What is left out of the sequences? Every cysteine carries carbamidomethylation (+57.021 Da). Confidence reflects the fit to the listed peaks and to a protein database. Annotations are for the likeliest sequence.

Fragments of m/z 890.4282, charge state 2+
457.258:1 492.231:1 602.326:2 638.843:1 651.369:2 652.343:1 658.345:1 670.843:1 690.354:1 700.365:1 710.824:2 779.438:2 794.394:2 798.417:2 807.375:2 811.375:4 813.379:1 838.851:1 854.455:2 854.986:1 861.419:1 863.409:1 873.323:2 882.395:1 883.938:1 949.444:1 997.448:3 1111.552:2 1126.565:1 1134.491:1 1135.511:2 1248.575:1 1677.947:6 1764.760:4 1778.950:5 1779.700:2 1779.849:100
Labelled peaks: 1779.849 (prec), 811.375 (y5), 997.448 (y7), 854.455 (b8), 1134.491 (y8)
First choice: GTINFLHADCDK[+86.0368]FR
ID confidence: unlikely, 35%
Runners-up: nothing close
Neutral mass: 1778.842 Da

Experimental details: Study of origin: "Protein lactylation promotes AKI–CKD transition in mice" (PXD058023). This one is from Mus musculus. Conditions of this sample: material: kidney. The proteins had been digested by trypsin. Mass spectrometer used: timsTOF Pro. Fragment peaks have been charge-reduced to 1+ wherever their charge could be determined.